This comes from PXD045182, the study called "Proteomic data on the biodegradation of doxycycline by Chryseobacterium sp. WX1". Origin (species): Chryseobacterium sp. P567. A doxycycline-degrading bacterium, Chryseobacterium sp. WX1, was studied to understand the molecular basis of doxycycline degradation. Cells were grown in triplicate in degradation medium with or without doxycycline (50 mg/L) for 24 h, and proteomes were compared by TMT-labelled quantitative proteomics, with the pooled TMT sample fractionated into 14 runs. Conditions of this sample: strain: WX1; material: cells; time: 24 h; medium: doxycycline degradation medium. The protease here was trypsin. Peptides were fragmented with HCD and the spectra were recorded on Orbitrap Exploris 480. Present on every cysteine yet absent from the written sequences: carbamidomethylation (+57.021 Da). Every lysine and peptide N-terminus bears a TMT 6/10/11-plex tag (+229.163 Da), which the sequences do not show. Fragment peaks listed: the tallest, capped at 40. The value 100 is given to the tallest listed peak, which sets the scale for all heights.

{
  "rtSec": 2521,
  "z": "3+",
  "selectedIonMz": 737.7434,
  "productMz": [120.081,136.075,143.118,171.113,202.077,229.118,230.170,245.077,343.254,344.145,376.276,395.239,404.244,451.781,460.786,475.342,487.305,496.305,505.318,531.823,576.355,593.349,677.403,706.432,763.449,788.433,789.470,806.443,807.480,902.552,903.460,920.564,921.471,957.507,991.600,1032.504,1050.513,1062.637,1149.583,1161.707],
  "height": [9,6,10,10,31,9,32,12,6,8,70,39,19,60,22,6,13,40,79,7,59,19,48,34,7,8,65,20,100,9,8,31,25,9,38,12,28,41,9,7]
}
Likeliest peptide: LSYLTIAAVEDETAEK (prob. 99%)
PTMs: only the fixed ones; Chemical formula: C93[13C]8H165N19[15N]2O33; Calculated mass: 2210.2088 Da; Mass error: -0.2 ppm; Explained intensity: 77%; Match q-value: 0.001; Residues whose order the peaks leave open: S2-Y3
Marked peaks: b_5 807.480; y_2 505.318; y_1 376.276; b_5-H2O 789.470; y_3 576.355; y_4 677.403; b_8 1062.637; b_7 991.600; b_4 706.432; whole tag 230.170; b_6 920.564; y_7 1050.513; y_6 921.471; y_5 806.443; b_3 593.349; y_2-H2O 487.305; y_7-H2O 1032.504; int ED 245.077; int AV-CO 143.118; int AV 171.113; b_6-H2O 902.552; int VE 229.118; y_8 1149.583; y_5-H2O 788.433; int VED 344.145; y_6-H2O 903.460; b_9 1161.707; b_1 343.254; imm Y 136.075